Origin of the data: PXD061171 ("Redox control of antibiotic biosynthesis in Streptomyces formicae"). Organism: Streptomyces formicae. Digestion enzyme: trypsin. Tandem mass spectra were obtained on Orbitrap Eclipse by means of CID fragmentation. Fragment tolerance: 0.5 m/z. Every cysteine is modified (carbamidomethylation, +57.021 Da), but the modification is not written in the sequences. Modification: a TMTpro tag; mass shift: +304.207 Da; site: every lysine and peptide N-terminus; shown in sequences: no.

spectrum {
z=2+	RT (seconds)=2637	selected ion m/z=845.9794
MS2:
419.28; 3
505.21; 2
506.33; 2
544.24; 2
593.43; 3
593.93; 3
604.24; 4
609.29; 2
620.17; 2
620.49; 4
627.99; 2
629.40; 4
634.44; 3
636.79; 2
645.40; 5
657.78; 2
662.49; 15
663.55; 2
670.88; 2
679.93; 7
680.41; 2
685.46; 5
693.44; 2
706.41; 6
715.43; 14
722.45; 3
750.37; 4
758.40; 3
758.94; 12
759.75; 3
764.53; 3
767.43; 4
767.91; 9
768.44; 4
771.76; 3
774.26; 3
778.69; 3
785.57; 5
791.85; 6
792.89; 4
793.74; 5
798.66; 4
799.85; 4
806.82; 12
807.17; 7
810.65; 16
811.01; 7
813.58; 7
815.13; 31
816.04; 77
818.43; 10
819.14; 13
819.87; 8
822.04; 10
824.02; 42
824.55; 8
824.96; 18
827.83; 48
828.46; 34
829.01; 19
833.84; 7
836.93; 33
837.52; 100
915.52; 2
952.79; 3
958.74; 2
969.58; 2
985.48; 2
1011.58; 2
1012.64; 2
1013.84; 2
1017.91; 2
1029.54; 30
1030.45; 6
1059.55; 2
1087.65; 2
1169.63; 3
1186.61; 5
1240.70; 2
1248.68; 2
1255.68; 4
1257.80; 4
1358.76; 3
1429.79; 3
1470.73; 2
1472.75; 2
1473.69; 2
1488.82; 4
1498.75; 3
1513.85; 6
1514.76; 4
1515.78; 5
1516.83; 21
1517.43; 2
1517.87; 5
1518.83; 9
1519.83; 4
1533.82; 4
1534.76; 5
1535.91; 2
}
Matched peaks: 419.28: b1, 505.21: y5, 604.24: y6, 634.44: a3, 645.40: b3-NH3, 662.49: b3, 663.55: b3 isotope, 715.43: b11++, 758.94: b12++, 818.43: y8, 836.93: precursor-H2O++, 1011.58: y10-H2O, 1029.54: y10, 1030.45: y10 isotope, 1087.65: b7, 1169.63: b8-NH3, 1186.61: b8, 1240.70: b9-NH3, 1255.68: y12-NH3, 1257.80: b9, 1358.76: b10, 1429.79: b11, 1498.75: b12-H2O, 1516.83: b12
Peptide call: NSRPNLTVATASR, almost certain
Formula: C64[13C]7H124N22[15N]2O23 | Theoretical neutral mass: 1689.9447 Da | Intensity explained: 22% | Bond coverage: 9 of 12 | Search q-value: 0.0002 | From protein: Choline dehydrogenase (KY5_7983c, A0A291QMQ5) | Residues: 207-219 | Protein's organism: Streptomyces formicae | Measured neutral mass: 1689.944 Da | Stretches of unproven order: S2-R3, P4-N5, L6-T7